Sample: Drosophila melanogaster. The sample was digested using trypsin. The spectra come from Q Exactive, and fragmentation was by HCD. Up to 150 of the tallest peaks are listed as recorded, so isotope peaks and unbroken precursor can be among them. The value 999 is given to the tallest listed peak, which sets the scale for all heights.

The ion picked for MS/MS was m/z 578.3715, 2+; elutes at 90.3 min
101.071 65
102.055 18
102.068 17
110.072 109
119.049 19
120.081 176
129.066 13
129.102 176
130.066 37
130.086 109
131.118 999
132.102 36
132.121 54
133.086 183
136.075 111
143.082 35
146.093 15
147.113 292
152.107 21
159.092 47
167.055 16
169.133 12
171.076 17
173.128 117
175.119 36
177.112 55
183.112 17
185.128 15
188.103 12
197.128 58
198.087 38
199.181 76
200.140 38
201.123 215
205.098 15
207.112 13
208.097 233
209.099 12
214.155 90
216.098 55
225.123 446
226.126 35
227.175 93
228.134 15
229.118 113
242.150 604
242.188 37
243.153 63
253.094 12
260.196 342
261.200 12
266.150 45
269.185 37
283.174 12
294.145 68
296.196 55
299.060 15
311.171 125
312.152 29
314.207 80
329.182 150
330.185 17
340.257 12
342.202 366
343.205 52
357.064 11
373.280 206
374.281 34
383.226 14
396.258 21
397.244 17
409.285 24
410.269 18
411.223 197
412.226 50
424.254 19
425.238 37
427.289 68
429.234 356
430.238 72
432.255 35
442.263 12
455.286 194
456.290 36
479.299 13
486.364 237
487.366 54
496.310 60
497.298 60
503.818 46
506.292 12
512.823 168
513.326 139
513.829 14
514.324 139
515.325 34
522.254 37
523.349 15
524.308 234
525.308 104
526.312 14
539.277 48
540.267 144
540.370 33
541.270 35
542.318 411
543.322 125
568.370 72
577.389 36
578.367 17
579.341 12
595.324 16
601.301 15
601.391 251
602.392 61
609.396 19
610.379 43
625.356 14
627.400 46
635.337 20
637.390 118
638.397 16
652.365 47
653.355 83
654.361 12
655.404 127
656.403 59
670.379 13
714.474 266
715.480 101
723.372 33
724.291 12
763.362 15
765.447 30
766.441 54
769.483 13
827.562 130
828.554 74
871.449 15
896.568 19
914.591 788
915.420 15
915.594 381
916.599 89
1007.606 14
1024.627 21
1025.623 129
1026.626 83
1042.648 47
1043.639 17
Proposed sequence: LQSLLDLILK
ID confidence: secure, 99%
Elemental formula: C54H98N12O15
Mass error: +0.9 ppm
Intensity explained: 59%
Bonds covered: 9 of 9
Protein: Eukaryotic translation initiation factor 3 subunit F-1 (eIF3f1, Q9VN50)
Residues: 199-208
Protein's organism: Drosophila melanogaster
Precursor neutral mass: 1154.728 Da
Assignments:
imm(Q) 101.071
y(1)-18 129.102
y(1)-17 130.086
y(1) 147.113
internal-SL-28 173.128
internal-SL-18 183.112
internal-QS-28 188.103
internal-QS-18 198.087
internal-LL-28 199.181
internal-SL 201.123
a(2) 214.155
internal-QS 216.098
b(2)-17 225.123
b(2)-17 isotope 226.126
internal-LL 227.175
internal-LD 229.118
b(2) 242.150
y(2)-18 242.188
b(2) isotope 243.153
y(2) 260.196
y(2) isotope 261.200
internal-SLL-18 296.196
b(3)-18 311.171
b(3)-17 312.152
internal-SLL 314.207
b(3) 329.182
b(3) isotope 330.185
internal-LIL 340.257
internal-LLD 342.202
internal-LLD isotope 343.205
y(3) 373.280
y(3) isotope 374.281
b(4)-18 424.254
b(4)-17 425.238
internal-SLLD 429.234
internal-SLLD isotope 430.238
b(4) 442.263
internal-LLDL 455.286
internal-LLDL isotope 456.290
y(4) 486.364
y(4) isotope 487.366
y(9)-18^2 512.823
y(9)-18^2 isotope 513.326
y(9)-18^2 2nd isotope 513.829
prec^2 578.367
y(5) 601.391
y(5) isotope 602.392
b(6)-18 652.365
b(6)-17 653.355
b(6)-17 isotope 654.361
b(6) 670.379
y(6) 714.474
y(6) isotope 715.480
b(7)-18 765.447
y(7) 827.562
y(8) 914.591
y(8) isotope 915.594
y(8) 2nd isotope 916.599
y(9)-17 1025.623
y(9)-17 isotope 1026.626
y(9) 1042.648